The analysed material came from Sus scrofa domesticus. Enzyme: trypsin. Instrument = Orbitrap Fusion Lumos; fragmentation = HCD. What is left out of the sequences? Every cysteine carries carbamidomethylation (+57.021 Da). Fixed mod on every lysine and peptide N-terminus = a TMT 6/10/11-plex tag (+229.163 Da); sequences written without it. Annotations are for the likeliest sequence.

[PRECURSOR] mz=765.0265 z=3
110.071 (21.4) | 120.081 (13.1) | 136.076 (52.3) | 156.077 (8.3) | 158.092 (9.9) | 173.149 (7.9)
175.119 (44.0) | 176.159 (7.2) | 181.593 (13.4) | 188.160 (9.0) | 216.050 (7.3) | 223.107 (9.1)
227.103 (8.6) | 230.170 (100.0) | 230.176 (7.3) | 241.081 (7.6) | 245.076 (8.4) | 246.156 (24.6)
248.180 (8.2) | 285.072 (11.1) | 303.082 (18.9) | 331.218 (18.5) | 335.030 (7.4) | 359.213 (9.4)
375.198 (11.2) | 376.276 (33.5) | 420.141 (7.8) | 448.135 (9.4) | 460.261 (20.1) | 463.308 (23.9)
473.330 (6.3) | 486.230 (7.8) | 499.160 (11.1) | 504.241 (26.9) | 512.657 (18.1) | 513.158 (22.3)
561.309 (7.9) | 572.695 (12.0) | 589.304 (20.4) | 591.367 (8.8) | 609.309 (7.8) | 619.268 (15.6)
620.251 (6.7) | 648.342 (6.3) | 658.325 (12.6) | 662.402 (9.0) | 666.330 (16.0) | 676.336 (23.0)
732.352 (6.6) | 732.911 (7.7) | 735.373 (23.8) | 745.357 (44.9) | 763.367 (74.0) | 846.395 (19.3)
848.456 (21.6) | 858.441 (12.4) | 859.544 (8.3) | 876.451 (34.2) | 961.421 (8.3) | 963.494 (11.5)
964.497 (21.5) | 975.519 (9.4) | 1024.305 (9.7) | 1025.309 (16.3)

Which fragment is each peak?
158.092 -> y1-NH3; 175.119 -> y1; 230.170 -> whole tag; 245.076 -> int. DE; 246.156 -> y2; 331.218 -> b1; 375.198 -> y3; 460.261 -> b2; 486.230 -> y4-H2O; 504.241 -> y4; 561.309 -> a3; 589.304 -> b3; 619.268 -> y5; 648.342 -> a4; 658.325 -> b4-H2O; 676.336 -> b4; 732.352 -> y6; 735.373 -> a5; 745.357 -> b5-H2O; 763.367 -> b5; 846.395 -> y7; 848.456 -> a6; 858.441 -> b6-H2O; 876.451 -> b6; 961.421 -> y8; 975.519 -> b7

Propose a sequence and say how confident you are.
{"TEESSLVENNDNIDEEAR": "almost certain"}